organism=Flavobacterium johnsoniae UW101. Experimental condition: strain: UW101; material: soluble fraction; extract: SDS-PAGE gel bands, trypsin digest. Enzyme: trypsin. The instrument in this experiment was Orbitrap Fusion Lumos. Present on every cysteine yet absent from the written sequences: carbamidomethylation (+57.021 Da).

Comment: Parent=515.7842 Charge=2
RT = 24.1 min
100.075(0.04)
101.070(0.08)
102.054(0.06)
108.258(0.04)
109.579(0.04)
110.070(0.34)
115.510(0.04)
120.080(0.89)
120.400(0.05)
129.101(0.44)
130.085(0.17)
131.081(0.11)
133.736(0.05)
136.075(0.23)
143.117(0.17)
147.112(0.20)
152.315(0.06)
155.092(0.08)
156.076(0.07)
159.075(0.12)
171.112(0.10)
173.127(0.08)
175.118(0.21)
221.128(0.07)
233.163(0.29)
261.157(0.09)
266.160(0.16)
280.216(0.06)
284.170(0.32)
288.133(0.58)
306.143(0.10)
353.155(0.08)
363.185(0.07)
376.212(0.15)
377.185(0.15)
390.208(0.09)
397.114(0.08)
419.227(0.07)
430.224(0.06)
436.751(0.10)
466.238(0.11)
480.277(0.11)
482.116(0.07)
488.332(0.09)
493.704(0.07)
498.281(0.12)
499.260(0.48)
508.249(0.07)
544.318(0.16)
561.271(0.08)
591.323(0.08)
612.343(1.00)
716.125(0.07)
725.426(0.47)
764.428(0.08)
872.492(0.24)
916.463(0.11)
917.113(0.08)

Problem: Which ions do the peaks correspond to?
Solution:
m/z 147.11: y1+
m/z 284.17: y2+
m/z 499.26: y4+
m/z 612.34: y5+
m/z 725.43: y6+
m/z 872.49: y7+
m/z 436.75: y7++
m/z 159.08: b2+
m/z 306.14: b3+
m/z 419.23: b4+
m/z 129.10: y1-H2O+
m/z 130.09: y1-NH3+
m/z 266.16: y2-H2O+
m/z 288.13: b3-H2O+
m/z 131.08: a2+
m/z 233.16: int FI-CO
m/z 261.16: int FI
m/z 353.16: int SQH
m/z 466.24: int LSQH
m/z 101.07: Q immonium
m/z 110.07: H immonium
m/z 120.08: F immonium

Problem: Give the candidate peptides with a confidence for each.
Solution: GTFILSQHK (confidence 99%)